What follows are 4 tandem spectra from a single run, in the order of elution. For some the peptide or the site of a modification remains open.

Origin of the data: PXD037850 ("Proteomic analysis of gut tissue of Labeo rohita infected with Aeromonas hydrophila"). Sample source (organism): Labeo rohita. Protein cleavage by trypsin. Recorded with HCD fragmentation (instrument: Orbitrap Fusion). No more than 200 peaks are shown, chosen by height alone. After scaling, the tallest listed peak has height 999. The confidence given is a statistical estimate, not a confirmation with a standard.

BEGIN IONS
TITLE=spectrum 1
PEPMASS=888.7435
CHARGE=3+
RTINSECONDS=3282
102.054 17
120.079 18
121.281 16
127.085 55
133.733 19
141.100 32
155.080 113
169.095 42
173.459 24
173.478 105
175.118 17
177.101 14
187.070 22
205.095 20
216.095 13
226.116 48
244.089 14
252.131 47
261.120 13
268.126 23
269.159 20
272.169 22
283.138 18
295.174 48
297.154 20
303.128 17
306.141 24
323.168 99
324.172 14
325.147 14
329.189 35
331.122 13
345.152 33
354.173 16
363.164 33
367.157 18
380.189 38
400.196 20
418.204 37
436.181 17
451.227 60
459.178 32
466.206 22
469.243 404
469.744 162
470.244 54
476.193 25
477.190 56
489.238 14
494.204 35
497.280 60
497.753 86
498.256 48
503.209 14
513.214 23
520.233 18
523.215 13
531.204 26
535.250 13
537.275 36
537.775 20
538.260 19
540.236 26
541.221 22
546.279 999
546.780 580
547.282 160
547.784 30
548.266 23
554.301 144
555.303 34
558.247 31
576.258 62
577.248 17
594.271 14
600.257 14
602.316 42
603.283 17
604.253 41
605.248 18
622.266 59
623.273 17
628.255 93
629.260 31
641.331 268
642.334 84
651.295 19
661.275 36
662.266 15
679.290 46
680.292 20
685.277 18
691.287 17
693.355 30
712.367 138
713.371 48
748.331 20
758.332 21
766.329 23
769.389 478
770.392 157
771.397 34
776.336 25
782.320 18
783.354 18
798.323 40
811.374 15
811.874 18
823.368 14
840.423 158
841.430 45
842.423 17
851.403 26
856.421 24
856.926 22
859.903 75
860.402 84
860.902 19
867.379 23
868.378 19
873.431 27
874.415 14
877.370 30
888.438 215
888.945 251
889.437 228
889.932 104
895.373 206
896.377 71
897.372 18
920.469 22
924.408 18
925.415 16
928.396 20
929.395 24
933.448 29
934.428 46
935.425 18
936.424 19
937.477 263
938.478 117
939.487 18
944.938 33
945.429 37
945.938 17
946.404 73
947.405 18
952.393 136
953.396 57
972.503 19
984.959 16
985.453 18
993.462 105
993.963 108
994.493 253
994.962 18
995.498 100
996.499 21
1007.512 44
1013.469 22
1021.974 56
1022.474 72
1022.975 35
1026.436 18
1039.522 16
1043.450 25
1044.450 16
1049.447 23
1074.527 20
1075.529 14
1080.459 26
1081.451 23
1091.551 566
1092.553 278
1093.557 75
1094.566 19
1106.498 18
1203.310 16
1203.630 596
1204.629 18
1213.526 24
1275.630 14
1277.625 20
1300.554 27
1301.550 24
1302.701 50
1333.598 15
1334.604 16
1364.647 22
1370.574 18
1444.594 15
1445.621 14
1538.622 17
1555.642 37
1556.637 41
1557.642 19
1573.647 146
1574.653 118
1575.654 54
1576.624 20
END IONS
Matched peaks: E immonium = 102.054, F immonium = 120.079, internal-GP-CO = 127.085, internal-PA-CO = 141.100, internal-GP = 155.080, internal-PA = 169.095, y1 = 175.118, a2 = 177.101, internal-GE = 187.070, b2 = 205.095, internal-GAS = 216.095, internal-GPA = 226.116, internal-PGP = 252.131, internal-GPP[Oxidation] = 268.126, y2 = 272.169, internal-QGP = 283.138, internal-PAGA = 297.154, b3 = 306.141, internal-PGPA = 323.168, internal-PGPA isotope = 324.172, internal-GPP[Oxidation]G = 325.147, y3 = 329.189, b4-H2O = 345.152, b4 = 363.164, internal-PGPAG = 380.189, internal-PGPAGA = 451.227, a5 = 466.206, y11++ = 469.243, y11++ isotope = 469.744, y11++ 2nd isotope = 470.244, b5-H2O = 476.193, y12-NH3++ = 489.238, b5 = 494.204, y5 = 497.280, y12++ = 497.753, y12++ isotope = 498.256, internal-P[Oxidation]GSSGE = 531.204, internal-PP[Oxidation]GPP[Oxidation]G = 535.250, y6-NH3 = 537.275, y13++ = 546.279, y13++ isotope = 546.780, y13++ 2nd isotope = 547.282, y13++ 3rd isotope = 547.784, y6 = 554.301, y6 isotope = 555.303, a6 = 594.271, b6-H2O = 604.253, b6 = 622.266, b6 isotope = 623.273, y7 = 641.331, y7 isotope = 642.334, b7-H2O = 661.275, y8 = 712.367, y8 isotope = 713.371, y9 = 769.389, y9 isotope = 770.392, y9 2nd isotope = 771.397, b8 = 776.336, y19++ = 811.374, y19++ isotope = 811.874, y10 = 840.423, y10 isotope = 841.430, y20++ = 859.903, y20++ isotope = 860.402, y20++ 2nd isotope = 860.902, b10-H2O = 928.396, y22-NH3++ = 936.424, y11 = 937.477, y11 isotope = 938.478, y11 2nd isotope = 939.487, y22++ = 944.938, b10 = 946.404, b10 isotope = 947.405, y23++ = 993.462, y23++ isotope = 993.963, y12 = 994.493, y12 isotope = 995.498, y12 2nd isotope = 996.499, y24-NH3++ = 1013.469, y24++ = 1021.974, y24++ isotope = 1022.474, y24++ 2nd isotope = 1022.975, b11-NH3 = 1026.436, b11 = 1043.450, b11 isotope = 1044.450, y13-NH3 = 1074.527, y13-NH3 isotope = 1075.529, y13 = 1091.551, y13 isotope = 1092.553, y13 2nd isotope = 1093.557, y13 3rd isotope = 1094.566, b13 = 1213.526, y15 = 1277.625, b14 = 1300.554, b14 isotope = 1301.550, y16 = 1364.647, b16 = 1444.594, b17-H2O = 1555.642, b17-H2O isotope = 1556.637, b17-H2O 2nd isotope = 1557.642, b17 = 1573.647, b17 isotope = 1574.653, b17 2nd isotope = 1575.654
Putative peptide: GFTGMQGPP[Oxidation]GPP[Oxidation]GSSGEPGPAGASGPAGPR
How sure: 0.70
Also possible: other (prob. 0.30)
Precursor neutral mass: 2663.209 Da

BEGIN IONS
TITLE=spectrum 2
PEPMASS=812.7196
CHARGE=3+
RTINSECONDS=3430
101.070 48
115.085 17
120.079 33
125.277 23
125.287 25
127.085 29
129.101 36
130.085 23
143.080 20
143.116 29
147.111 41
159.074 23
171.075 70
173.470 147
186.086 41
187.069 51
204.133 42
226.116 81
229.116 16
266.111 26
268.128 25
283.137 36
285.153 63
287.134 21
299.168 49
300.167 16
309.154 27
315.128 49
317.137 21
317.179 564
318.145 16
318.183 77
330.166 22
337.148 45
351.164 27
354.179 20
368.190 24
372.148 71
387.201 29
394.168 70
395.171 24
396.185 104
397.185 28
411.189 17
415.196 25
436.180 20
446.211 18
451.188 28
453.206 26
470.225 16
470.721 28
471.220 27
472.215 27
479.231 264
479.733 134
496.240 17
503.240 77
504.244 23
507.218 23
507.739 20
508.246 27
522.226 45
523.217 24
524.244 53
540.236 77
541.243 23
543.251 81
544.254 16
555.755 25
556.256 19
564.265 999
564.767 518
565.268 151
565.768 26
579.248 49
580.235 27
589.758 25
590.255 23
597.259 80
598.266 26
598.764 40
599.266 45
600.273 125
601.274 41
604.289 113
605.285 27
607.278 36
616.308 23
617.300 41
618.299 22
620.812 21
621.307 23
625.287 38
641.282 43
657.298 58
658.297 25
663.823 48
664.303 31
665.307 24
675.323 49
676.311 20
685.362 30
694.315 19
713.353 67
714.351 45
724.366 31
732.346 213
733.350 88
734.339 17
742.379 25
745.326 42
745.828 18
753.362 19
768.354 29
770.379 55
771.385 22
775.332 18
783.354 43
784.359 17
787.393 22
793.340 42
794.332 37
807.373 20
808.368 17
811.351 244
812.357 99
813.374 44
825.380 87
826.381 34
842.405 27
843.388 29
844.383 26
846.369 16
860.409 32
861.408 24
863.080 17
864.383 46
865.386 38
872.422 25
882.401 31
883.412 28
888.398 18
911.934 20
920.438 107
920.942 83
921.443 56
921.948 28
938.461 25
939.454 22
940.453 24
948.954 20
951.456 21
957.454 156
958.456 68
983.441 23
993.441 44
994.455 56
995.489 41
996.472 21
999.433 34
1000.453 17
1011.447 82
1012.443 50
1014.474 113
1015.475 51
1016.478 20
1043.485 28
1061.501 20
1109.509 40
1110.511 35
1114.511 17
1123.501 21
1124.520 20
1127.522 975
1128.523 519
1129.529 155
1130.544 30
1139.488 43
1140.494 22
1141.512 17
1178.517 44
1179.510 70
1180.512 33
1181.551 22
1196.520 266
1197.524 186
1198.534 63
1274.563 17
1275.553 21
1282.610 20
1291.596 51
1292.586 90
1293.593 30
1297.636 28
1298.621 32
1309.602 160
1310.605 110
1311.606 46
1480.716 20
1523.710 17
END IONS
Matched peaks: Q immonium = 101.070, F immonium = 120.079, y1-H2O = 129.101, y1-NH3 = 130.085, internal-P[Oxidation]G-CO = 143.080, y1 = 147.111, a2 = 159.074, internal-P[Oxidation]G = 171.075, internal-QG = 186.086, b2 = 187.069, y2 = 204.133, internal-PQ = 226.116, internal-GPP[Oxidation] = 268.128, internal-QGP = 283.137, a3 = 287.134, y3-H2O = 299.168, b3 = 315.128, y3 = 317.179, y3 isotope = 318.183, b4 = 372.148, internal-P[Oxidation]GPQ = 396.185, internal-P[Oxidation]GPQ isotope = 397.185, internal-PP[Oxidation]GF = 415.196, b5-H2O = 451.188, internal-P[Oxidation]GPQG = 453.206, y10-H2O++ = 470.225, y10-NH3++ = 470.721, y10-NH3++ isotope = 471.220, y10++ = 479.231, y10++ isotope = 479.733, y5 = 503.240, y5 isotope = 504.244, y11++ = 507.739, b6-H2O = 522.226, b6-NH3 = 523.217, internal-P[Oxidation]GPQGA = 524.244, b6 = 540.236, b6 isotope = 541.243, internal-PP[Oxidation]GFQ = 543.251, internal-PP[Oxidation]GFQ isotope = 544.254, y12-NH3++ = 555.755, y12-NH3++ isotope = 556.256, y12++ = 564.265, y12++ isotope = 564.767, y12++ 2nd isotope = 565.268, y12++ 3rd isotope = 565.768, b7-H2O = 579.248, b7-NH3 = 580.235, b7 = 597.259, b7 isotope = 598.266, internal-PP[Oxidation]GFQG = 600.273, internal-PP[Oxidation]GFQG isotope = 601.274, y6 = 604.289, internal-P[Oxidation]GFQGL = 616.308, y13++ = 620.812, y7 = 675.323, b8 = 694.315, y15++ = 713.353, y8 = 732.346, y8 isotope = 733.350, b10-H2O = 846.369, y9 = 860.409, y9 isotope = 861.408, b10 = 864.383, b10 isotope = 865.386, y19-NH3++ = 911.934, y19++ = 920.438, y19++ isotope = 920.942, y19++ 2nd isotope = 921.443, y19++ 3rd isotope = 921.948, y20++ = 948.954, y10 = 957.454, y10 isotope = 958.456, b11-H2O = 993.441, y11-H2O = 996.472, b11 = 1011.447, b11 isotope = 1012.443, y11 = 1014.474, y11 isotope = 1015.475, y11 2nd isotope = 1016.478, y23++ = 1061.501, y12-H2O = 1109.509, y12-H2O isotope = 1110.511, y12 = 1127.522, y12 isotope = 1128.523, y12 2nd isotope = 1129.529, b12 = 1139.488, b12 isotope = 1140.494, b13-H2O = 1178.517, b13-NH3 = 1179.510, b13-NH3 isotope = 1180.512, y25-NH3++ = 1181.551, b13 = 1196.520, b13 isotope = 1197.524, b13 2nd isotope = 1198.534, b14-H2O = 1291.596, b14-NH3 = 1292.586, b14-NH3 isotope = 1293.593, y14 = 1297.636, b14 = 1309.602, b14 isotope = 1310.605, b14 2nd isotope = 1311.606
Putative peptide: GEQGPAGPP[Oxidation]GFQGLP[Oxidation]GPQGATGEP[Oxidation]GK
How sure: 0.65
Also possible: other (prob. 0.35)
Precursor neutral mass: 2435.137 Da

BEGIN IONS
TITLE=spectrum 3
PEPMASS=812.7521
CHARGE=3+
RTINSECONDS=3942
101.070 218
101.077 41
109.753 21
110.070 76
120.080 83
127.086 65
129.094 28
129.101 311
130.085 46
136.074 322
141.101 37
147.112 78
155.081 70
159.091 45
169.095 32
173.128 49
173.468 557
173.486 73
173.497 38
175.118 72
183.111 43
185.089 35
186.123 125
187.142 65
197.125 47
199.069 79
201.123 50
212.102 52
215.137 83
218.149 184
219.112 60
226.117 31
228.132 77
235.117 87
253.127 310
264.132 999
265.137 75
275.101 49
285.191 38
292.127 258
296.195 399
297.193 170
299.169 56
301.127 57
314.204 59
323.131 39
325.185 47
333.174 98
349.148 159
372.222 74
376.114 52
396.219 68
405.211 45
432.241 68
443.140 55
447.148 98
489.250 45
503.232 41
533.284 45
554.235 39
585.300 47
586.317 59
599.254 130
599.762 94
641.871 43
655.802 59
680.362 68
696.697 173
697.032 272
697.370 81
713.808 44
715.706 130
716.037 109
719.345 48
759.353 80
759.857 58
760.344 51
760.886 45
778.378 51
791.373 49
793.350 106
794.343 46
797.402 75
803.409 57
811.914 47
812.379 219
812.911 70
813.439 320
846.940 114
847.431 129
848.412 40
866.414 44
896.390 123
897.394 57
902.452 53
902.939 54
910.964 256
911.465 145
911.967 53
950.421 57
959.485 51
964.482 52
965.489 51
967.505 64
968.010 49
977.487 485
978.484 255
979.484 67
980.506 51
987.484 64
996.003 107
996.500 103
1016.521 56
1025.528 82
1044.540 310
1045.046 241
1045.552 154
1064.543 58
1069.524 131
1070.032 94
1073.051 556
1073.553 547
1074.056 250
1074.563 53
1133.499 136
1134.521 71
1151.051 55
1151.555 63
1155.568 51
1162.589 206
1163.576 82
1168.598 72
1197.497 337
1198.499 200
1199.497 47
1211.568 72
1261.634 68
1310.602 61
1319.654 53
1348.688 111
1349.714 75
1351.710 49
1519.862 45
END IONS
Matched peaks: a1 = 101.070, F immonium = 120.080, internal-GP-CO = 127.086, y1-H2O = 129.101, y1-NH3 = 130.085, Y immonium = 136.074, internal-PA-CO = 141.101, y1 = 147.112, internal-GP = 155.081, internal-PA = 169.095, internal-GK = 186.123, y2-NH3 = 201.123, internal-GPG = 212.102, y2 = 218.149, a2 = 264.132, a2 isotope = 265.137, internal-VGK = 285.191, b2 = 292.127, internal-GLQ = 299.169, internal-GPGL = 325.185, y3 = 333.174, b3 = 349.148, internal-SVGK = 372.222, internal-PGLQ = 396.219, y4 = 432.241, y9++ = 489.250, y5 = 533.284, y6 = 680.362, y21+++ = 696.697, y21+++ isotope = 697.032, y21+++ 2nd isotope = 697.370, y22+++ = 715.706, y22+++ isotope = 716.037, y7-H2O = 791.373, y16++ = 803.409, y17++ = 846.940, y18-NH3++ = 902.452, y18++ = 910.964, y18++ isotope = 911.465, y18++ 2nd isotope = 911.967, y9-H2O = 959.485, y19++ = 967.505, y19++ isotope = 968.010, y9 = 977.487, y9 isotope = 978.484, y9 2nd isotope = 979.484, y20++ = 996.003, y20++ isotope = 996.500, y21++ = 1044.540, y21++ isotope = 1045.046, y21++ 2nd isotope = 1045.552, y22-NH3++ = 1064.543, y22++ = 1073.051, y22++ isotope = 1073.553, y22++ 2nd isotope = 1074.056, y22++ 3rd isotope = 1074.563, y11 = 1162.589, y13 = 1348.688
Putative peptide: [Carbamidomethyl]-AYGPGLQSSGLSVGKPAEFTVDAK
How sure: 0.55
Also possible: other (prob. 0.45)
Precursor neutral mass: 2435.234 Da

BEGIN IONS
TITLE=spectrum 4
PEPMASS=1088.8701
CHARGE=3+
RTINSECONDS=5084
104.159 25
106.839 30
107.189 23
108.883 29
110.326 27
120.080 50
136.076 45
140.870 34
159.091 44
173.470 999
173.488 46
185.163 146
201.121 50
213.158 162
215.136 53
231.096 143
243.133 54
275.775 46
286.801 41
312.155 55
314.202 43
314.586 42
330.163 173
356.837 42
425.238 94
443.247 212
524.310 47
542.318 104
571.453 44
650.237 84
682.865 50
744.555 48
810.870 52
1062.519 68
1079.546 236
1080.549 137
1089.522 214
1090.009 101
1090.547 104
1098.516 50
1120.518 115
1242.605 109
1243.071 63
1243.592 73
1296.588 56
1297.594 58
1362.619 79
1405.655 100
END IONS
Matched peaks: F immonium = 120.080, Y immonium = 136.076, W immonium = 159.091, a2 = 185.163, b2 = 213.158, b3 = 314.202, internal-VTE = 330.163, b4-H2O = 425.238, b4 = 443.247, b5-H2O = 524.310, b5 = 542.318, y9-NH3 = 1062.519, y9 = 1079.546, y9 isotope = 1080.549, y17++ = 1098.516, y10 = 1242.605, y21-H2O++ = 1296.588, y11 = 1405.655
Putative peptide: LVTEVIQNGDDFTWIQYYPNNH[Carbamidomethyl]VVTNK
How sure: 0.35
Also possible: other (prob. 0.65)
Precursor neutral mass: 3263.588 Da